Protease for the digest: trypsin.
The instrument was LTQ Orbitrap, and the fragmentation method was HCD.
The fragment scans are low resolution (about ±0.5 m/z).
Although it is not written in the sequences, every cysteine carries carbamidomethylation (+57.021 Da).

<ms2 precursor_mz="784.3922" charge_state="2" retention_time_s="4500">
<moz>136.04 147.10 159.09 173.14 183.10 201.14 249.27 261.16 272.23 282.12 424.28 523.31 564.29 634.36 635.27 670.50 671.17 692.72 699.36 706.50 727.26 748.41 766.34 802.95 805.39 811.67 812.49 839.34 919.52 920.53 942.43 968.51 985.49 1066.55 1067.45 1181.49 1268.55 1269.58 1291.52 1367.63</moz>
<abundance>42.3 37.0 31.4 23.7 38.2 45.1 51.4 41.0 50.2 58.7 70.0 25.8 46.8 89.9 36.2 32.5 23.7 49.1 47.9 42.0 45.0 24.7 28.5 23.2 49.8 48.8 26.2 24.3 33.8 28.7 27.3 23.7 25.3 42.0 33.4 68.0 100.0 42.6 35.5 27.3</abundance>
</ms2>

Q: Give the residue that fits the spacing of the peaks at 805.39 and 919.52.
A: The gap comes to 114.13. The residue that fits is asparagine (N), residue mass 114.04.

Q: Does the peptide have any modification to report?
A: Nope.

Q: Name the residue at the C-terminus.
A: Lysine, symbol K.

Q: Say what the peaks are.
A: y1 = 147.10, y2 = 261.16, y3 = 424.28, y5 = 634.36, y6 = 748.41, y7 = 805.39, y8 = 919.52, y9 = 1066.55, y10 = 1181.49, y11 = 1268.55, y12 = 1367.63, b2 = 201.14, b2-H2O = 183.10, b3-H2O = 282.12, a2 = 173.14, a3 = 272.23, imm Y = 136.04, y5 13C = 635.27, y9 13C = 1067.45, y11 13C = 1269.58

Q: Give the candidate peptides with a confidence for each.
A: ISVSDFNGNPIYNK
Conf.: firm, 99%